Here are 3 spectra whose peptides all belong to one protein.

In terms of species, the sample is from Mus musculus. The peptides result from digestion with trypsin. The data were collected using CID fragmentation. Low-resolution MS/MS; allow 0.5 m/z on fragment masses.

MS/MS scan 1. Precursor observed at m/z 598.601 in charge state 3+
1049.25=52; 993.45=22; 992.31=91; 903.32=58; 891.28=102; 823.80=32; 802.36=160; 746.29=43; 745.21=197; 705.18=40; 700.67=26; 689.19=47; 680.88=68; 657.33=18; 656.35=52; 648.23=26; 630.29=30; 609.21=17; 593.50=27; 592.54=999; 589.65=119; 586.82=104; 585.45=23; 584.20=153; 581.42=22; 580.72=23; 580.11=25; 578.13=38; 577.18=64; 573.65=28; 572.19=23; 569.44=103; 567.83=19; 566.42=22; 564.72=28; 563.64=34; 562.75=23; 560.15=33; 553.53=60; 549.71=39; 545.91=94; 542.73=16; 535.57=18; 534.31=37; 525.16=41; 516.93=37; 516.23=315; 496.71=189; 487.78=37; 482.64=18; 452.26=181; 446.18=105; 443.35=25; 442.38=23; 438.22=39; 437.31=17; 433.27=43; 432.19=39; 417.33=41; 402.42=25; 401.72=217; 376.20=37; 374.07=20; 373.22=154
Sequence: (+229.16)-C(+57.02)EEGWTGPAC(+57.02)NQR
Assignment confidence: confident
Labelled peaks:
p-H2O^3 592.54
b_7-H2O^2 516.23
y_7^2 401.72
y_6 745.21
b_6^2 496.71
y_8^2 452.26
y_7 802.36
y_6^2 373.22
b_5^2 446.18
b_5 891.28
b_6 992.31
y_4 577.18
y_8 903.32
b_10^2 689.19
b_7^2 525.16
b_4 705.18
y_4-NH3 560.15
b_6+i 993.45

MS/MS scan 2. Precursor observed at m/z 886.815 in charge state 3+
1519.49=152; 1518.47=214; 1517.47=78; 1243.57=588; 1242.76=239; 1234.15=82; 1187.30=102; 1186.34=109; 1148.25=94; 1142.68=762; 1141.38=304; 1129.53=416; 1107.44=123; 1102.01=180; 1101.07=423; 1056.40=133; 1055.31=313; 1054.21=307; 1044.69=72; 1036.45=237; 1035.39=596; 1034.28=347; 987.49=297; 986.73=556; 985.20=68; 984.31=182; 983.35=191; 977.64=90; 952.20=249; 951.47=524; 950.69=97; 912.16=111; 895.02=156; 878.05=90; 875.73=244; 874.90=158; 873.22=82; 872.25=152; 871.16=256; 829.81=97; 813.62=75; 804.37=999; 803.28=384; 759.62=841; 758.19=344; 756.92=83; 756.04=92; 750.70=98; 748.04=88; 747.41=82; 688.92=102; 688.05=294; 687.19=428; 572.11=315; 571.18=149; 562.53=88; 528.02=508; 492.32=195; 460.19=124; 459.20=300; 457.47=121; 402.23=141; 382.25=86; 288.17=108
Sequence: (+229.16)-LNAPSSLAASPDGTLYIADLGNIR
Assignment confidence: confident
Labelled peaks:
y_14^2 759.62
b_18^2 986.73
b_17^2 951.47
b_3 528.02
y_6 687.19
b_21^2 1129.53
y_15^2 803.28
y_9 1034.28
y_7 758.19
y_5 572.11
b_9 1054.21
b_10 1141.38
y_4 459.20
y_8 871.16
b_23^2 1242.76
b_8 983.35
y_8+i 872.25
y_3 402.23
y_4+i 460.19
b_7 912.16
b_22^2 1186.34
y_2 288.17
b_14^2 756.04
b_14-H2O^2 747.41
y_14 1517.47

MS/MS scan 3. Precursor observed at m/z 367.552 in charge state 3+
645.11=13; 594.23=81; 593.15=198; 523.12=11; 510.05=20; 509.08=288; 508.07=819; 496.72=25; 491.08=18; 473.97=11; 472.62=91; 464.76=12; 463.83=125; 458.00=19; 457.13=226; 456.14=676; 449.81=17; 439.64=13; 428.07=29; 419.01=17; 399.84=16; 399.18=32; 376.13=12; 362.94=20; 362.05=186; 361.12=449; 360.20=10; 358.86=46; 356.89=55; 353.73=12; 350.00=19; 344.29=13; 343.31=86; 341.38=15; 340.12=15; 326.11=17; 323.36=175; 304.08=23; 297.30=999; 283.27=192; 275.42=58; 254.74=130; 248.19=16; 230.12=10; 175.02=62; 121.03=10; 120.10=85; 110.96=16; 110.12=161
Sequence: (+229.16)-LIHFGER
Assignment confidence: confident
Labelled peaks:
b_3^2 297.30
y_4 508.07
b_2 456.14
y_3 361.12
y_4+i 509.08
b_2+i 457.13
b_3 593.15
y_5^2 323.36
imm. H 110.12
y_4^2 254.74
b_6^2 463.83
b_1 343.31
imm. F 120.10
b_3+i 594.23
y_1 175.02
b_5^2 399.18
a_2 428.07
y_2 304.08

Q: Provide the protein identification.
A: Teneurin-3 (Tenm3, Q9WTS6).